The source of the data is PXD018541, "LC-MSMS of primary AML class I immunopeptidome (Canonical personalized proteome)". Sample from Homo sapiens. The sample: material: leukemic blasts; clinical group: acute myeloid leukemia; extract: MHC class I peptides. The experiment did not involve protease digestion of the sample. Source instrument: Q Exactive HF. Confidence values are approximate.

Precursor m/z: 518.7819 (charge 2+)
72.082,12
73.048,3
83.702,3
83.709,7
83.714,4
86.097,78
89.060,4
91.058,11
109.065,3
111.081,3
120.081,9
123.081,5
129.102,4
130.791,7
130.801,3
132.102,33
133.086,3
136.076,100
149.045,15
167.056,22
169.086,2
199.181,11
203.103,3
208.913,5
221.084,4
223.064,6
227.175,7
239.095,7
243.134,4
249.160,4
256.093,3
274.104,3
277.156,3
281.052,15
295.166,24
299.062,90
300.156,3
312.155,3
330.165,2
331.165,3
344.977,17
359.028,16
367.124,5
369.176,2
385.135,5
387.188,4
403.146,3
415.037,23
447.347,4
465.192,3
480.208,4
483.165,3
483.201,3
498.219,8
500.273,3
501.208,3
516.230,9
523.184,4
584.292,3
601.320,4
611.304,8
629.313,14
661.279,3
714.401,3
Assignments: y1+ = 132.10, y2+ = 295.17, b2+ = 227.18, b5+ = 500.27, b6+ = 629.31, y2-H2O+ = 277.16, b6-H2O+ = 611.30, a2+ = 199.18, a6+ = 601.32, int(LE) = 243.13, int(EGS-H2O) = 256.09, int(EGS) = 274.10, int(LEG) = 300.16, int(SEI-H2O) = 312.16, int(SEI) = 330.17, int(LEGS) = 387.19, int(EGSE) = 403.15, Imm-L/I = 86.10, Imm-Y = 136.08
ID: LLEGSEIYL
Match confidence: confident, 99%
Modifications: none
Molecular formula: C48H77N9O16
Calculated monoisotopic mass: 1035.5488 Da
Mass error: +0.4 ppm
Cleavages seen: 5 of 8
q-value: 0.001
Organism: Homo sapiens
Precursor neutral mass: 1035.549 Da
Residues the ladder does not order: E3-S5